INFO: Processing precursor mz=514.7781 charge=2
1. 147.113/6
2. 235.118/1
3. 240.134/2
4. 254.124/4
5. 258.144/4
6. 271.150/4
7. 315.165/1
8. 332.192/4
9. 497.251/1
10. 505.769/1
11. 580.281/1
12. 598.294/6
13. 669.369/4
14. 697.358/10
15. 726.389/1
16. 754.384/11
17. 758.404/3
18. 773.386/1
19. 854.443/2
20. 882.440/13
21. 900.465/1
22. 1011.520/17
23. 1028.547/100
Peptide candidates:
- NRPETVGQK - 99%
Elemental formula: C42H73N15O15; Calculated mass: 1027.5411 Da; Matched intensity: 89%; Cleavages seen: 6 of 8; Order taken from the database: N1-R2, P3-E4
Peak assignments:
1. 147.113/6 = y1
2. 235.118/1 = n/a
3. 240.134/2 = n/a
4. 254.124/4 = b2-NH3
5. 258.144/4 = y2-NH3
6. 271.150/4 = b2
7. 315.165/1 = y3-NH3
8. 332.192/4 = y3
9. 497.251/1 = b4
10. 505.769/1 = precursor-H2O++
11. 580.281/1 = b5-H2O
12. 598.294/6 = b5
13. 669.369/4 = a6
14. 697.358/10 = b6
15. 726.389/1 = a7
16. 754.384/11 = b7
17. 758.404/3 = y7
18. 773.386/1 = n/a
19. 854.443/2 = a8
20. 882.440/13 = b8
21. 900.465/1 = n/a
22. 1011.520/17 = n/a
23. 1028.547/100 = precursor

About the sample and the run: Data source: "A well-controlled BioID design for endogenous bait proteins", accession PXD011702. Sample: Homo sapiens. Recorded for this sample: strain: HCT116; material: cells; treatment: doxorubicin and biotin; dose: doxorubicin 1 µM; biotin 50 µM; time: 24 h; medium: McCoy's 5A with dialyzed FBS; extract: streptavidin enrichment of biotinylated proteins. Digested with trypsin. The mass spectrometer was Q Exactive. The peak lists were processed by MaxQuant, which moves fragments of known charge to their 1+ m/z.